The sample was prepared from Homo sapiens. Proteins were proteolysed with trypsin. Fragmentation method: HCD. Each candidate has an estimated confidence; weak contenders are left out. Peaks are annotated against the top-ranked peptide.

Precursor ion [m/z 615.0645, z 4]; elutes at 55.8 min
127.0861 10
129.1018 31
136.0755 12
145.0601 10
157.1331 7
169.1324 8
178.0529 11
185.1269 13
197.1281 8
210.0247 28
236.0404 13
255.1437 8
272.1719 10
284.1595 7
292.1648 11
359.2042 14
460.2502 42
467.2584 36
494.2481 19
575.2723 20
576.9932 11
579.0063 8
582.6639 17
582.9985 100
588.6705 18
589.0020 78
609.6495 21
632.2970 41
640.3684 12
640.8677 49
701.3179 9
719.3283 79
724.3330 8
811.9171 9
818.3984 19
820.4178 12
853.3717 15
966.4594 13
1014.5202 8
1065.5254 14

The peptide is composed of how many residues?
Length: 23 residues.

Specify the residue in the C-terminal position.
Arginine, R.

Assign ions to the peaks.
[(272.1719, "y2 +PR"), (359.2042, "y3 +S"), (460.2502, "y4 +T"), (575.2723, "y5 +D"), (632.2970, "y6 +G"), (719.3283, "y7 +S"), (818.3984, "y8 +V"), (1014.5202, "y10 +PV"), (724.3330, "b7"), (853.3717, "b8 +E"), (966.4594, "b9 +I"), (1065.5254, "b10 +V"), (820.4178, "b15^2"), (255.1437, "y2-17"), (701.3179, "y7-18"), (811.9171, "b15-17^2"), (284.1595, "int SPV"), (136.0755, "Y immonium")]

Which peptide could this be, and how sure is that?
  (+43.01)-AKTDHGAEIVYKSPVVSGDTSPR: 99%

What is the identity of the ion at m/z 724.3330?
The ion observed at m/z 724.3330 is b7. It represents the first 7 residues (AKTDHGA), charge 1+.